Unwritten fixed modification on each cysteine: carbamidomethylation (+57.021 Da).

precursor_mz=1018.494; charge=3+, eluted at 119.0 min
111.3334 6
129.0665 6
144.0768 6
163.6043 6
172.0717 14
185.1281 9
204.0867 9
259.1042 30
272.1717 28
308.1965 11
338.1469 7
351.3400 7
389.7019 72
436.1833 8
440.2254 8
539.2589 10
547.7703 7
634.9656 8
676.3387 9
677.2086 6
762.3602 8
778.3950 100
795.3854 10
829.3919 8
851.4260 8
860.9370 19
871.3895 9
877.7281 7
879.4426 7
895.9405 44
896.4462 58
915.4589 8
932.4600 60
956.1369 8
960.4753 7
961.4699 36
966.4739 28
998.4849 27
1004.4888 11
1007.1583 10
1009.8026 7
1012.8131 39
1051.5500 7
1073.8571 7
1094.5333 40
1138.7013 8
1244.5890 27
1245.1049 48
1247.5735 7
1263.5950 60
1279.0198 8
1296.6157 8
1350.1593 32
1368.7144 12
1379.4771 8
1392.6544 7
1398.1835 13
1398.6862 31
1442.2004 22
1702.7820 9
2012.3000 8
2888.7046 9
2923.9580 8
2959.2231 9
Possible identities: {"(carb)-QSPPLPGREEEPGLGDSGIQSTPGSGHAPR": "highly likely"}
Modified residues: carbamylation on the N-terminus | Elemental formula: C127H201N41O47 | Intensity explained: 65% | Protein match: Palmitoyltransferase ZDHHC5 (ZDHHC5, Q9C0B5) | Location: 553-582 | Species: Homo sapiens | Neutral mass: 3052.460 Da
Ions assigned: 144.08 a1; 172.07 b1; 259.10 b2; 272.17 y2; 308.20 int. PPL; 338.15 b3-H2O; 389.70 y8^2+; 436.18 b4-NH3; 440.23 y9^2+; 539.26 y11-NH3^2+; 547.77 y11^2+; 676.34 y14^2+; 762.36 y16^2+; 778.40 y8; 879.44 y9; 895.94 y19^2+; 896.45 y19^2+ isotope; 932.46 y28^3+; 961.47 y29^3+; 966.47 y10; 1012.81 p-NH3^3+; 1094.53 y11; 1244.59 y25^2+; 1263.60 b11; 1398.18 y28^2+; 1398.69 y28^2+ isotope

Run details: The sample is from Homo sapiens. Sample details: material: cells; strain: 143B.TK- and its rho0 derivative (mixed); method: SILAC labelling, Q Exactive; silac mix: rho0 cells versus parental 143B.TK- cells. The peptides result from digestion with trypsin. The fragments were produced by HCD.